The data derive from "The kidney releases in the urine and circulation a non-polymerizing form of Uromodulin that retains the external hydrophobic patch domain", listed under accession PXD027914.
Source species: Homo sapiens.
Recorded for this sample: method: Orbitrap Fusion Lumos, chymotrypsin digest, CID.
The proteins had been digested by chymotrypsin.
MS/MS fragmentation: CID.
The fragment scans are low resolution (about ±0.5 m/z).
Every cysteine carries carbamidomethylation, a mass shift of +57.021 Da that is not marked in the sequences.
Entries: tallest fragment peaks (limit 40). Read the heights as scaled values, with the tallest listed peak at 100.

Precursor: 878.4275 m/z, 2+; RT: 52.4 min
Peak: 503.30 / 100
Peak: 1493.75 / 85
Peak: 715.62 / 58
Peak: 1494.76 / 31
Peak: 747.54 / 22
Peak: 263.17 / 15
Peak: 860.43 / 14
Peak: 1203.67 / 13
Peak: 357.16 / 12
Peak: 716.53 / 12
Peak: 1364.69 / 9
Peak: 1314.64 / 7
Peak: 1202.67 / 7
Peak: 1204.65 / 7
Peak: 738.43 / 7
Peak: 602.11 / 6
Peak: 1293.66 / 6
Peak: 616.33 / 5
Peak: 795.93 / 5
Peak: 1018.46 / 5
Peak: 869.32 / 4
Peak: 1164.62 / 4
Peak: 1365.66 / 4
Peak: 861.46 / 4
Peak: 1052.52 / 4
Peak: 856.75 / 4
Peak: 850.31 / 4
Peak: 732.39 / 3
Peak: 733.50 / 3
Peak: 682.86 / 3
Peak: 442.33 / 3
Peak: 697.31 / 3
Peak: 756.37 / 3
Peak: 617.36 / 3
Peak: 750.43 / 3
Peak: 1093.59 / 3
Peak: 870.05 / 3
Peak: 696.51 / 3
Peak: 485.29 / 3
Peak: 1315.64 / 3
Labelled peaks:
- b14, 1493.75
- b14 isotope, 1494.76
- b14++, 747.54
- y2, 263.17
- b13, 1364.69
- y12, 1314.64
- b7, 738.43
- b12, 1293.66
- b15++, 795.93
- y9, 1018.46
- b11, 1164.62
- b13 isotope, 1365.66
- b13++, 682.86
- b4, 442.33
- b10, 1093.59
- y12 isotope, 1315.64
Plausible peptides:
- IQEAPAKPEEAEAEPF 99%
PTMs: none | Cleavages seen: 8 of 15 | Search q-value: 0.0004 | Organism: Homo sapiens